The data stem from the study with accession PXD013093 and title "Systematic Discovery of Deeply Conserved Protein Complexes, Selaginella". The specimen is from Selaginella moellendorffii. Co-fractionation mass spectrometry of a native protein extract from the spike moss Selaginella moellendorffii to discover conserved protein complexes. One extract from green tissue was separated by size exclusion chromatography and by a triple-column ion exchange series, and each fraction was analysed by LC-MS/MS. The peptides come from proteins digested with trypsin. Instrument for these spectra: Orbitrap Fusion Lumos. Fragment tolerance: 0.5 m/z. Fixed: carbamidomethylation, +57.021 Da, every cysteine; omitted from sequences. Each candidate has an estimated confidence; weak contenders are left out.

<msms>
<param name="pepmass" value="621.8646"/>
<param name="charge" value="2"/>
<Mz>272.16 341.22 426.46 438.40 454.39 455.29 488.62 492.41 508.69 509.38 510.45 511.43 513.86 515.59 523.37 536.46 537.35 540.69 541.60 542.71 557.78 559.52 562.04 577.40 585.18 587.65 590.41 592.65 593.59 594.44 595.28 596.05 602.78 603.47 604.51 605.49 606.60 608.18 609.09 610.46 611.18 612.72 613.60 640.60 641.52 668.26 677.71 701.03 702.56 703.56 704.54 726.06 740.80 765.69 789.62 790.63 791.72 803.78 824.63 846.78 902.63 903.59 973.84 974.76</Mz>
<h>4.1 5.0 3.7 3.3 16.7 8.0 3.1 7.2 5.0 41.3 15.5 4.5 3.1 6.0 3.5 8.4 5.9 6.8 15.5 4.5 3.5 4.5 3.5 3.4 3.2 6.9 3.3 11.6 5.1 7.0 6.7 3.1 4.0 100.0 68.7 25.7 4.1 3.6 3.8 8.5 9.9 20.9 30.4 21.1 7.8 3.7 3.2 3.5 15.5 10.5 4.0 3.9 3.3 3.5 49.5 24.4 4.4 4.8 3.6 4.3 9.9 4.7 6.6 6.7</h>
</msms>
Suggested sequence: GIVALSVPFSPR
Chance of being right: 99%
PTMs: none
Calculated monoisotopic mass: 1241.7132 Da
Precursor mass error: +1.2 ppm
Backbone bonds with an ion: 4 of 11
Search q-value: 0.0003
Assignments: 603.47 y5 | 789.62 y7 | 790.63 y7+i | 640.60 b7 | 454.39 b5 | 541.60 b6 | 702.56 y6 | 902.63 y8 | 641.52 b7+i | 903.59 y8+i | 542.71 b6+i | 426.46 a5